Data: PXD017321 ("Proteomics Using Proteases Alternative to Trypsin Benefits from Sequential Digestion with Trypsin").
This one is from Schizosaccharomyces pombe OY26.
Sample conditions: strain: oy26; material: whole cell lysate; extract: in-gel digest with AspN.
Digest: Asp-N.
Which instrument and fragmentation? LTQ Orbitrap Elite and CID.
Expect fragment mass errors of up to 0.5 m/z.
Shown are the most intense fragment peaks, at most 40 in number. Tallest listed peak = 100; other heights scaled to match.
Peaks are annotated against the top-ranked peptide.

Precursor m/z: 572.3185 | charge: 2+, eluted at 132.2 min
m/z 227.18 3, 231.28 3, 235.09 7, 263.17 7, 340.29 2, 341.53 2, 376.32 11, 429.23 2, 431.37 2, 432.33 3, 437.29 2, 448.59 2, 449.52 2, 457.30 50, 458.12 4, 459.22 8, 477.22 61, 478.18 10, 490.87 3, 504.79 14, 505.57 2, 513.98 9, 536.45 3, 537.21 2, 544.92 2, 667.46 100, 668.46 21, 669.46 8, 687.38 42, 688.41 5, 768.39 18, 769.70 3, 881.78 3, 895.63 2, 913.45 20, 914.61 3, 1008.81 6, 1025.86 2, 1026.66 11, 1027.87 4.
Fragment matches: y2 +LV = 231.28, y4 +PE = 457.30, y6 +PL = 667.46, y7 +T = 768.39, y8 +L = 881.78, b2 +DF = 263.17, b3 +L = 376.32, b4 +T = 477.22, b6 +PL = 687.38, b8 +PE = 913.45, b9 +L = 1026.66, b4-H2O = 459.22, b8-H2O = 895.63, a2 = 235.09, y4 13C = 458.12, b4 13C = 478.18, y6 13C = 668.46, b6 13C = 688.41, b8 13C = 914.61
Ranking:
#1 DFLTPLPELV | 99%
Mods: none
Precursor mass error: +0.1 ppm
Share of listed intensity explained: 83%
Bonds covered: 6 of 9
Protein's organism: Schizosaccharomyces pombe